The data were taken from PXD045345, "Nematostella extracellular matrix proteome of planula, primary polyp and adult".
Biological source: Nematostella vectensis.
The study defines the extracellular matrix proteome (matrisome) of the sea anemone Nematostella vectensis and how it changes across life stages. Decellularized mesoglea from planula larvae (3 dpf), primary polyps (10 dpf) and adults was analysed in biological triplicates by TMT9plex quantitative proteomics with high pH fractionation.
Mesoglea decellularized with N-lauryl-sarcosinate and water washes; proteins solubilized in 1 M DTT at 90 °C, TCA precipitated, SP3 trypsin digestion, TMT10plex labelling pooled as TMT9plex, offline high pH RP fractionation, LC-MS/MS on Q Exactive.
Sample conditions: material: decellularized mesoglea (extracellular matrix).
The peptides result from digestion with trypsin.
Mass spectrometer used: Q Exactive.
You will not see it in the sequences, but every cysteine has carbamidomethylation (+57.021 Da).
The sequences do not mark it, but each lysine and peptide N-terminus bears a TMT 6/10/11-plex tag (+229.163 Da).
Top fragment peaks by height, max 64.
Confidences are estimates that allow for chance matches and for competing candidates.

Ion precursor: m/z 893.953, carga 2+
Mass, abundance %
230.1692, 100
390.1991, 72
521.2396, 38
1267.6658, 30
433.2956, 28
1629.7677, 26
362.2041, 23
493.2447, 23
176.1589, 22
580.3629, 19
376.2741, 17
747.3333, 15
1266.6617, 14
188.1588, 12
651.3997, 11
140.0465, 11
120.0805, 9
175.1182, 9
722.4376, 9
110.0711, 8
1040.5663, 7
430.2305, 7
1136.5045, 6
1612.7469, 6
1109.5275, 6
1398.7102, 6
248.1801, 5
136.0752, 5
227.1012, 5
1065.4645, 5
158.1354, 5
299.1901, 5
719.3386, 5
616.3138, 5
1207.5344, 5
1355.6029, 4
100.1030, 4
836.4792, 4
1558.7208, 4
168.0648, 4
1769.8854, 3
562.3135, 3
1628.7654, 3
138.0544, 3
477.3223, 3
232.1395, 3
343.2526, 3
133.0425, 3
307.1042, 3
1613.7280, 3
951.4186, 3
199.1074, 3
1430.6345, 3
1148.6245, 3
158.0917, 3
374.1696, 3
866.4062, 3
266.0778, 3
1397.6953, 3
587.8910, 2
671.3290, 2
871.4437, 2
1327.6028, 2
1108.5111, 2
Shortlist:
1. CMPQ(deam)FGNAAFGK (98%)
Molecular formula: C74[13C]8H125N17[15N]2O21S2
Calculated mass: 1785.8948 Da
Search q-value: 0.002
Taxon: Nematostella vectensis
Neutral mass: 1785.891 Da
Stretches of unproven order: P3-Q4, F5-G6
Labelled peaks: 230.1692 tag ion, 390.1991 b(1), 521.2396 b(2), 433.2956 y(2), 362.2041 a(1), 493.2447 a(2), 580.3629 y(3), 376.2741 y(1), 747.3333 b(4), 1266.6617 y(10), 651.3997 y(4), 120.0805 imm F, 722.4376 y(5), 1040.5663 y(8), 1136.5045 b(8), 227.1012 PQ(deam) internal, 1065.4645 b(7), 719.3386 a(4), 1207.5344 b(9), 836.4792 y(6), 133.0425 imm C(cam), 951.4186 b(6), 199.1074 PQ(deam)-CO internal, 374.1696 PQ(deam)F internal, 1397.6953 y(11), 1108.5111 a(8)